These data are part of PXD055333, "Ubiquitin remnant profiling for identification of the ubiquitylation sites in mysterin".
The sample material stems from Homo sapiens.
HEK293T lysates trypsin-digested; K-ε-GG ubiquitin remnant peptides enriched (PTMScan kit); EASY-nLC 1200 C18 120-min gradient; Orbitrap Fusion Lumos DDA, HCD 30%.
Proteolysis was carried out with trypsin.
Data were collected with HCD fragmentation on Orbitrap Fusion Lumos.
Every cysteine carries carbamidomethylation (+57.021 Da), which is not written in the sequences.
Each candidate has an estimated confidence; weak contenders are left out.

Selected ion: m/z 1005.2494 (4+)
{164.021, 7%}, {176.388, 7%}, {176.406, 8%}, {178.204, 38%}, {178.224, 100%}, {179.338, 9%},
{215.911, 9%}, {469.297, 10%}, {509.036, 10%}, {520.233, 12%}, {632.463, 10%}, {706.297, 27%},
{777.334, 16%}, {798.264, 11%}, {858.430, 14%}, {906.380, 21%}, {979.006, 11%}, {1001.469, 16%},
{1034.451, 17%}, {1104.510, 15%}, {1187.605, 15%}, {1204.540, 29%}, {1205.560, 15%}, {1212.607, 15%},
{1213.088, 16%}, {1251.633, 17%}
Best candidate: EVAQSLLNAK(gg)EQVHQGGVELQQLEAGLQEAGEEDTR 60%
Measured neutral mass: 4016.968 Da
Fragment ions: 520.233 -> y4; 706.297 -> y6; 777.334 -> y7; 906.380 -> y8; 1204.540 -> y11